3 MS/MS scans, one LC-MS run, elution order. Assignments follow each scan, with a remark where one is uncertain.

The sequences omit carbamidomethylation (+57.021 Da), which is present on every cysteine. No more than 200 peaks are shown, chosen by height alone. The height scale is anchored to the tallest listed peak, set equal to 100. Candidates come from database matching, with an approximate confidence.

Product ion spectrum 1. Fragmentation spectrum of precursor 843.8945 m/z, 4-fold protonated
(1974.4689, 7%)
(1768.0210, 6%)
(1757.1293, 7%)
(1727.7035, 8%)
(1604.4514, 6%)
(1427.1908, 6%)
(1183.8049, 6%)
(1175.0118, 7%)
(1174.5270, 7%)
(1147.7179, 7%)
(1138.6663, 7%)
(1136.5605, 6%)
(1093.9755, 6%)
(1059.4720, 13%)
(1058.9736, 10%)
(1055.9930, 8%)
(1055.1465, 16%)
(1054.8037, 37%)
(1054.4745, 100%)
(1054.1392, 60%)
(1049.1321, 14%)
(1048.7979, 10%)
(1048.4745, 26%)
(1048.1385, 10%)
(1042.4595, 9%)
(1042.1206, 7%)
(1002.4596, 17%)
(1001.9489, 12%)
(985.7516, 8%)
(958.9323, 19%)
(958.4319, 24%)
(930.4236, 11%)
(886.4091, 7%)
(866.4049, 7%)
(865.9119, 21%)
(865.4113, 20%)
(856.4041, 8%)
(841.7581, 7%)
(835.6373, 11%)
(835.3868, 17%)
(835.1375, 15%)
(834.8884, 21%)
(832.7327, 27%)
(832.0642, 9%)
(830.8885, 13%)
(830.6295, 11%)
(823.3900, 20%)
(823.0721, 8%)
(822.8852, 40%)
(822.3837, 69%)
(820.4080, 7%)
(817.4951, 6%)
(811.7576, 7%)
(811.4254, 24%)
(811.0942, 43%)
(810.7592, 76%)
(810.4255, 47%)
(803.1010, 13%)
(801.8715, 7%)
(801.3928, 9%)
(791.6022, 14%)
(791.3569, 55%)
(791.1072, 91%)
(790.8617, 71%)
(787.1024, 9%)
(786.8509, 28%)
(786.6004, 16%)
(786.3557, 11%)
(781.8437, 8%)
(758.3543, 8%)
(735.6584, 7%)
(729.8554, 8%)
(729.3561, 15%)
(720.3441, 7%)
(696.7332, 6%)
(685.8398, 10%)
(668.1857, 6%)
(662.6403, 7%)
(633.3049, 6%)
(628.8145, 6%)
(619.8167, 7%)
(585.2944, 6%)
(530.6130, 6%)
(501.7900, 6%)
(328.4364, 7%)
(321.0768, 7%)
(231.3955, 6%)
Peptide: LVPRPGSGSSSGSSNSGSQPGSHPGSQ(deam)SGSGERFR (confidence 0.75)
Neutral mass: 3371.549 Da
Peak annotations:
b(13) 2+ 585.2944
b(14)-H2O 2+ 619.8167
b(14) 2+ 628.8145
y(12) 2+ 633.3049
b(15) 2+ 685.8398
b(16)-H2O 2+ 720.3441
b(16) 2+ 729.3561
b(16) 2+ 13C 729.8554
y(33) 4+ 790.8617
y(33) 4+ 13C 791.1072
y(33) 4+ 13C2 791.3569
y(33) 4+ 13C3 791.6022
b(18) 2+ 801.3928
y(16) 2+ 822.3837
y(16) 2+ 13C 822.8852
y(16) 2+ 13C2 823.3900
b(19)-H2O 2+ 856.4041
b(19) 2+ 865.4113
b(19) 2+ 13C 865.9119
y(17) 2+ 886.4091
y(19) 2+ 958.4319
y(19) 2+ 13C 958.9323
y(20) 2+ 1001.9489
y(33) 3+ 1054.1392
y(33) 3+ 13C 1054.4745
y(33) 3+ 13C2 1054.8037
y(33) 3+ 13C3 1055.1465
y(21) 2+ 1058.9736
y(21) 2+ 13C 1059.4720
y(22)-NH3 2+ 1093.9755
y(24) 2+ 1174.5270

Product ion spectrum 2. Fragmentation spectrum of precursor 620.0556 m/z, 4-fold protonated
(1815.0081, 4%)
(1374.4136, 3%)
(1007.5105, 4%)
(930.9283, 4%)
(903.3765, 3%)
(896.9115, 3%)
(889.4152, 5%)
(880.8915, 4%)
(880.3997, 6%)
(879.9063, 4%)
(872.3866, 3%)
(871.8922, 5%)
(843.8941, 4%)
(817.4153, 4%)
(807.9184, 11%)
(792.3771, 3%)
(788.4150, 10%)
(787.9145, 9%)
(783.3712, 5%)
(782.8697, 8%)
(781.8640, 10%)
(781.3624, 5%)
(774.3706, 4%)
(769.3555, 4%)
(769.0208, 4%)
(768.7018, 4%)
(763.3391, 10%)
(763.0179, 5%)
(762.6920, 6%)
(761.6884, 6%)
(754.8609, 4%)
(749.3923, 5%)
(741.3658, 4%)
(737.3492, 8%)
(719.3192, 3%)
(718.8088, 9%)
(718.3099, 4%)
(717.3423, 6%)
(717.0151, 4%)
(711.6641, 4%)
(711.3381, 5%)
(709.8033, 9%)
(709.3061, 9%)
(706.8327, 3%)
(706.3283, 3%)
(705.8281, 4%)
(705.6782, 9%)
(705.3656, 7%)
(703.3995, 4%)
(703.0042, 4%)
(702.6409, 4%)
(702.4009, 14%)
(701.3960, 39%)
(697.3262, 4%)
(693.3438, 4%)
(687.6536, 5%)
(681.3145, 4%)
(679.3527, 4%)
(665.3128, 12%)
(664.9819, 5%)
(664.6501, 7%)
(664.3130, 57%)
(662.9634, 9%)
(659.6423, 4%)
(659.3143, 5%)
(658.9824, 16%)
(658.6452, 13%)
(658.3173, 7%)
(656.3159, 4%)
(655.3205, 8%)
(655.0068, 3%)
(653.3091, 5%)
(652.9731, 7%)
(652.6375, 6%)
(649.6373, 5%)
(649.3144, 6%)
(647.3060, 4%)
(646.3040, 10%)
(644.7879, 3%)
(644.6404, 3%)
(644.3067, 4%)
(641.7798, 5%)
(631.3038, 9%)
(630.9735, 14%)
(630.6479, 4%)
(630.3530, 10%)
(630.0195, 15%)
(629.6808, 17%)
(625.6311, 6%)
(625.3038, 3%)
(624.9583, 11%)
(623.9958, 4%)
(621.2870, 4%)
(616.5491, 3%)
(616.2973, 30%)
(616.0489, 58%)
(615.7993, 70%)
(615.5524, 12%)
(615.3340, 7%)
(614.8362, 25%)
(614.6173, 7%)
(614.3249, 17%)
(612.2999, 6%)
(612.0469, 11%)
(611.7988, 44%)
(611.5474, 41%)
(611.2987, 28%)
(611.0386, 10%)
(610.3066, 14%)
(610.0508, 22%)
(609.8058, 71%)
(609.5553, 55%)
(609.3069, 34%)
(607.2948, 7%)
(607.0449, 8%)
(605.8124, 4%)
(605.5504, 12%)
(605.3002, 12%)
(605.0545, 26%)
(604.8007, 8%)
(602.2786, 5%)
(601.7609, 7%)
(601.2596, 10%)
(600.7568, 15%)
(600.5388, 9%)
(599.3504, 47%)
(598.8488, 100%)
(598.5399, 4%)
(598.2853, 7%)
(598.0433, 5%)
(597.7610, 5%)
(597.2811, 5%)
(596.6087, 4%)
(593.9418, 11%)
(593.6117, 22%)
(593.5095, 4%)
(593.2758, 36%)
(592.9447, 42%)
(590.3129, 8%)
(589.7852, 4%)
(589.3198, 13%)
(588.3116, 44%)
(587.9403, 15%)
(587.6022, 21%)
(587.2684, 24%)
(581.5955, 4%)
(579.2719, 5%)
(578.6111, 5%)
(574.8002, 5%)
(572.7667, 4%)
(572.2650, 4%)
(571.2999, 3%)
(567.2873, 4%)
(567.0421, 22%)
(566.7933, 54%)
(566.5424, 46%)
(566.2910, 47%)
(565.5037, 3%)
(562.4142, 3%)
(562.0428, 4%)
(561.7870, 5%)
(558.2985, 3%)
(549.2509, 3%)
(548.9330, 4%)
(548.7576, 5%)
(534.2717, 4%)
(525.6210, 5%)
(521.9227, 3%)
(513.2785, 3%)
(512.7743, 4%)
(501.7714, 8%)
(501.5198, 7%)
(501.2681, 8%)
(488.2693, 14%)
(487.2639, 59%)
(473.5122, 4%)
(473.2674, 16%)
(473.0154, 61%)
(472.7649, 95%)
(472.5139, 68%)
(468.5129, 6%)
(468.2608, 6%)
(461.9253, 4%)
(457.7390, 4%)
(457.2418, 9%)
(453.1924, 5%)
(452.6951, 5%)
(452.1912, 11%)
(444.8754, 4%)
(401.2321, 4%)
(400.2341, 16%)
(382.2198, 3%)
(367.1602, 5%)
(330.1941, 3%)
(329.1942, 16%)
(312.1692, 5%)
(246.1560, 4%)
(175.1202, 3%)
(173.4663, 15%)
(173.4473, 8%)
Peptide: no reliable match
Neutral mass: 2476.193 Da

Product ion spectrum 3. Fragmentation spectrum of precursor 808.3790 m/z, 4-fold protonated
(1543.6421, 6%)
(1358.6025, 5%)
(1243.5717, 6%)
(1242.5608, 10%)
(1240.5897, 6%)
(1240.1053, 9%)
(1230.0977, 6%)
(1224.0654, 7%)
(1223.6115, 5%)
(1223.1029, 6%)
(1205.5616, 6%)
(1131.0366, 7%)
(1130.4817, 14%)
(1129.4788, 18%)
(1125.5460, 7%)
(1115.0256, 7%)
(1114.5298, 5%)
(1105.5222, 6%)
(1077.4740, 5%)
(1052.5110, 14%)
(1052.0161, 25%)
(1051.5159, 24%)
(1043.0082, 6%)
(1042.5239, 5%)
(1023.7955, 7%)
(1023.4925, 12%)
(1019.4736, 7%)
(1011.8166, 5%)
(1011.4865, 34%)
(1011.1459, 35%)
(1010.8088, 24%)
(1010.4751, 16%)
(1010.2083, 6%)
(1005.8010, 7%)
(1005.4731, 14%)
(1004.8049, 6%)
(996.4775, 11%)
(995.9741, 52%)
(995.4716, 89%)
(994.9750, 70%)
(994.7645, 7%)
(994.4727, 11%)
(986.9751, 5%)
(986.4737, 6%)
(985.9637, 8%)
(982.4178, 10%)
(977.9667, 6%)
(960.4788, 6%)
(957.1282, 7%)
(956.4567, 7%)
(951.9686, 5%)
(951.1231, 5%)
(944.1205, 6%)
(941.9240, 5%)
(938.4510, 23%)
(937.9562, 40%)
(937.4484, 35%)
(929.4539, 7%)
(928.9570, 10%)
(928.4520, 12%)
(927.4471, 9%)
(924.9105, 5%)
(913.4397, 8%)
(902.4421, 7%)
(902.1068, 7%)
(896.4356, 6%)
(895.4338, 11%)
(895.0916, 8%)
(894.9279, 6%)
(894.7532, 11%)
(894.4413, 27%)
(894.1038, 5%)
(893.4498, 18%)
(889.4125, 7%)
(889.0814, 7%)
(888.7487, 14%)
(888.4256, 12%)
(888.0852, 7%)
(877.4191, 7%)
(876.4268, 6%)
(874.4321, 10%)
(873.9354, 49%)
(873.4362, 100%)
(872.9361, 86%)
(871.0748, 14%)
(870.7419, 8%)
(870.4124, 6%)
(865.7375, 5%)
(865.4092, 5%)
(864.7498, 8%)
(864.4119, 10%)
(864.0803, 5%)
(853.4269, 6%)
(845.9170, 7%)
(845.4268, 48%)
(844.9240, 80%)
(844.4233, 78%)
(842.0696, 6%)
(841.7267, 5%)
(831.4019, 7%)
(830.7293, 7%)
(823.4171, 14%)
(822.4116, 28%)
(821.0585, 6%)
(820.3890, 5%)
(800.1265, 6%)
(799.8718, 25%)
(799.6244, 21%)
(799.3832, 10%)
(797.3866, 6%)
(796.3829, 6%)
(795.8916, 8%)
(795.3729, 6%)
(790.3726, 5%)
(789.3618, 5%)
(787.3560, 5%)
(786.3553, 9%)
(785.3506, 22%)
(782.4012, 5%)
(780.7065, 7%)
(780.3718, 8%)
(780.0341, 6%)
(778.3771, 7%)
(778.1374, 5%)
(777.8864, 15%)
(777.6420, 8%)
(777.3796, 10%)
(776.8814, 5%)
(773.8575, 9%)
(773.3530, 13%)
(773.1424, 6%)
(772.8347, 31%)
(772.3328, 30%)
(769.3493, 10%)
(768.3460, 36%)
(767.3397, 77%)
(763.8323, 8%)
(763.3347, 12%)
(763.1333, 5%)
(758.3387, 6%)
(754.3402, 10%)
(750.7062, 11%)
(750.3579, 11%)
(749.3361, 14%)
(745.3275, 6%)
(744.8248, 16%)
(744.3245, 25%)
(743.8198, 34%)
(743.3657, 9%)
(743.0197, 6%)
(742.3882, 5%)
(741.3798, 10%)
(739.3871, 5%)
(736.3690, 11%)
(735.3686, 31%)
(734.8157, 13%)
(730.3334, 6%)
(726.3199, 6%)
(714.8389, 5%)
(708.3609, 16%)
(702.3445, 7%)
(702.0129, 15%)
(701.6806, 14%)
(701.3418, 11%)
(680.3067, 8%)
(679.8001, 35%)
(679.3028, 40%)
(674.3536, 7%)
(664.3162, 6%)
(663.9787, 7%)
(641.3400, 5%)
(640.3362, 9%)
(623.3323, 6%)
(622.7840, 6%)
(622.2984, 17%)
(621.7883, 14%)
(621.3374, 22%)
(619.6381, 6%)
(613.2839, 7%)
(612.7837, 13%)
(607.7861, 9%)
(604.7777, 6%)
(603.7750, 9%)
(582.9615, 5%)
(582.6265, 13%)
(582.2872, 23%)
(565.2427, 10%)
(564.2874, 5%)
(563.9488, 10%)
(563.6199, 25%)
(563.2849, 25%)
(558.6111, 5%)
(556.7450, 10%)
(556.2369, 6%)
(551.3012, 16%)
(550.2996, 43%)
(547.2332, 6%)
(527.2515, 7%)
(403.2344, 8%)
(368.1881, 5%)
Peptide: YSEERESTFLDEGPNEQEITPLQHT(fo)PR (confidence 0.20); else YSEERESTFLDEGPNEQEIT(fo)PLQHTPR (confidence 0.15)
Neutral mass: 3229.487 Da
Peak annotations (best match):
b(9)-H2O 2+ 556.2369
y(14) 3+ 563.2849
y(14) 3+ 13C 563.6199
b(9) 2+ 565.2427
y(15) 3+ 582.2872
y(15) 3+ 13C 582.6265
y(15) 3+ 13C2 582.9615
b(10)-H2O 2+ 612.7837
b(10)-H2O 2+ 13C 613.2839
b(10) 2+ 621.7883
y(11) 2+ 674.3536
b(11) 2+ 679.3028
b(11) 2+ 13C 679.8001
b(11) 2+ 13C2 680.3067
y(18) 3+ 701.3418
y(18) 3+ 13C 701.6806
y(18) 3+ 13C2 702.0129
y(18) 3+ 13C3 702.3445
b(12)-H2O 2+ 734.8157
b(12) 2+ 743.8198
b(12) 2+ 13C 744.3245
b(12) 2+ 13C2 744.8248
b(12) 2+ 13C3 745.3275
y(19) 3+ 750.3579
b(13)-H2O 2+ 763.3347
b(13)-H2O 2+ 13C 763.8323
b(13) 2+ 772.3328
b(13) 2+ 13C 772.8347
y(13) 2+ 795.8916
y(14) 2+ 844.4233
y(14) 2+ 13C 844.9240
y(14) 2+ 13C2 845.4268
y(15)-NH3 2+ 864.4119
y(15) 2+ 872.9361
y(15) 2+ 13C 873.4362
y(15) 2+ 13C2 873.9354
y(15) 2+ 13C3 874.4321
y(16)-H2O 2+ 928.4520
y(16)-H2O 2+ 13C 928.9570
y(16)-H2O 2+ 13C2 929.4539
y(16) 2+ 937.4484
y(16) 2+ 13C 937.9562
y(16) 2+ 13C2 938.4510
y(24) 3+ 951.1231
y(8)-NH3 960.4788
b(8) 982.4178
y(17)-H2O 2+ 985.9637
y(17)-H2O 2+ 13C 986.4737
y(17)-H2O 2+ 13C2 986.9751
y(17) 2+ 994.9750
y(17) 2+ 13C 995.4716
y(17) 2+ 13C2 995.9741
y(17) 2+ 13C3 996.4775
b(26) 3+ 1019.4736
y(18)-H2O 2+ 1042.5239
y(18)-NH3 2+ 1043.0082
y(18) 2+ 1051.5159
y(18) 2+ 13C 1052.0161
y(18) 2+ 13C2 1052.5110
b(9) 1129.4788
b(9) 13C 1130.4817
b(10) 1242.5608
b(10) 13C 1243.5717
b(13) 1543.6421

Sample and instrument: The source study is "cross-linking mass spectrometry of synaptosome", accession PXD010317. The sample was prepared from Mus musculus. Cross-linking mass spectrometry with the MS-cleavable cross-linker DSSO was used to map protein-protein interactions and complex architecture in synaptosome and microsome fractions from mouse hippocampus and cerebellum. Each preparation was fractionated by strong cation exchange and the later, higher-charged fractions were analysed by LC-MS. Sample details: run type: fraction series; strain: C57BL/6; material: cerebellum; extract: synaptosome fraction; treatment: DSSO cross-linking; fraction: SCX fraction 17. Digestion enzyme: trypsin. The mass spectrometer used was LTQ Orbitrap Elite, with CID as the fragmentation method.